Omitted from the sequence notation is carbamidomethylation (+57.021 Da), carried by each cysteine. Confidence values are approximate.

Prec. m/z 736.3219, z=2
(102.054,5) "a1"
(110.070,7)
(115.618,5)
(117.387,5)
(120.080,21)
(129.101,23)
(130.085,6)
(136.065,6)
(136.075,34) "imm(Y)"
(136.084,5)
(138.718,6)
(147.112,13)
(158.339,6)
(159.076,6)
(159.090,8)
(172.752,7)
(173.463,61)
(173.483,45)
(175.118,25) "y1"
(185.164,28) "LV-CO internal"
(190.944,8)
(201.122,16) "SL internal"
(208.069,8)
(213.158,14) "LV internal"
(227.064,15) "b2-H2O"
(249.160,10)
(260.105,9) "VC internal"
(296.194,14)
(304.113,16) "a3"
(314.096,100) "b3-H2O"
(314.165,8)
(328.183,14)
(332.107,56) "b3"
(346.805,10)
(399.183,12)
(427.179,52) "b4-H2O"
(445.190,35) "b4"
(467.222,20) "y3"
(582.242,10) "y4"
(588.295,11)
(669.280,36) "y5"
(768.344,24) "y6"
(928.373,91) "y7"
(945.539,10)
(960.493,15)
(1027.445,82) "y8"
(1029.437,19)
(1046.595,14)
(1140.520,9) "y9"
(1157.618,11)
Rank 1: [+42.0106]-SDSLVCVSDYER - 99%
Chemical formula: C60H94N16O25S
Calculated mass: 1470.6297 Da
Error: -0.3 ppm
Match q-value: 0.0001
Measured neutral mass: 1470.629 Da
Order taken from the database: S1-S3, Y10-E11

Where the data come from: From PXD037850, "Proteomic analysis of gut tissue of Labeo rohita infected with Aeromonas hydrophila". The sample material stems from Labeo rohita. The sample: material: intestine tissue; treatment: vehicle (PBS injection); time: 48 hours post infection. Digestion: trypsin. For these measurements the instrument was Orbitrap Fusion and fragmentation was done by HCD.